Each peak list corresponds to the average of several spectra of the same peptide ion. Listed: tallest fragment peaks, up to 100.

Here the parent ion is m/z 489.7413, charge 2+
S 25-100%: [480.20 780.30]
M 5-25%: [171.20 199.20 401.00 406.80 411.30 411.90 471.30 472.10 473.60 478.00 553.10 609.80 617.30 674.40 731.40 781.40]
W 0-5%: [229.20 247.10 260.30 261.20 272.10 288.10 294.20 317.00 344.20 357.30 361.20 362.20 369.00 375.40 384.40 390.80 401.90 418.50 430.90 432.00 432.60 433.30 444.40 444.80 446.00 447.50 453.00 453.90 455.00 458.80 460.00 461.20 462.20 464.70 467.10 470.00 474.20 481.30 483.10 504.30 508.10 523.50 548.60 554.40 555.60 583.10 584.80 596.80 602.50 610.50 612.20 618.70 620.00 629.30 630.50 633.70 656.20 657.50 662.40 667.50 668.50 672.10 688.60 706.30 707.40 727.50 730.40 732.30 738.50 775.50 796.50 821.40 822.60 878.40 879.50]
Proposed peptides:
  VVYYC(cam)FK	95%
Mods: carbamidomethylation on C5
Elemental formula: C48H67N9O11S
Protein: DNA topoisomerase 2 (top2, P08096)
Location: 759-765
Taxon: Schizosaccharomyces pombe
Order not fixed by the main ion series: Y4-C5, F6-K7
Assignments:
- y2, 294.20
- y4, 617.30
- y5, 780.30
- b2, 199.20
- a2, 171.20
- y5 iso1, 781.40

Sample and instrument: The sample derives from Schizosaccharomyces pombe. The peptide ions were fragmented by CID. Fragment tolerance: 0.5 m/z.